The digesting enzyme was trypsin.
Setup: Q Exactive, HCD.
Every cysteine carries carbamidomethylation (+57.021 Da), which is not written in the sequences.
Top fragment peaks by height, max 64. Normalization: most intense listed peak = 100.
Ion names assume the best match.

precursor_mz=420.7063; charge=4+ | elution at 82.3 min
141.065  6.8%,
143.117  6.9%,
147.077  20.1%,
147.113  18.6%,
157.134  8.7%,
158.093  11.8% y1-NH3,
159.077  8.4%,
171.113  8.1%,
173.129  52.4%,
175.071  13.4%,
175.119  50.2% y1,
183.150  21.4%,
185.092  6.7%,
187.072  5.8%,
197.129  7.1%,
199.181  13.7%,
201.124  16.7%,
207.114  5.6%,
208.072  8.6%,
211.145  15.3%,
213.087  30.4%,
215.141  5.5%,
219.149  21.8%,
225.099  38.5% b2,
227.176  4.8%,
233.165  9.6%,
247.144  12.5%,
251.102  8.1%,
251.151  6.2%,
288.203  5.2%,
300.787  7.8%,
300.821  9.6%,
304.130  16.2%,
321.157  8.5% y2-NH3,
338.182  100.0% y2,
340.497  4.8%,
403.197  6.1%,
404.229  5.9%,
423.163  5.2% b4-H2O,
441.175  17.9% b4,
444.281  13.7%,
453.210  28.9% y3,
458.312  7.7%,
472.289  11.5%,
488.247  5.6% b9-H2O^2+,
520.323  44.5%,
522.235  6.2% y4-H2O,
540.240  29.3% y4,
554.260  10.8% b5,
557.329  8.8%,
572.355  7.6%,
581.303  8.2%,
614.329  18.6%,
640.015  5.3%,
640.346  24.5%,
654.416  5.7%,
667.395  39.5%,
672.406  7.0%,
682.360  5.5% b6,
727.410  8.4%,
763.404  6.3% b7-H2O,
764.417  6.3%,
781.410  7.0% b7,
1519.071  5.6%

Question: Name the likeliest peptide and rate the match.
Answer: SHTDIKVPDFSDYR [confident]

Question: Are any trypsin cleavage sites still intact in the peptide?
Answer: 1; cleavage was missed after K6.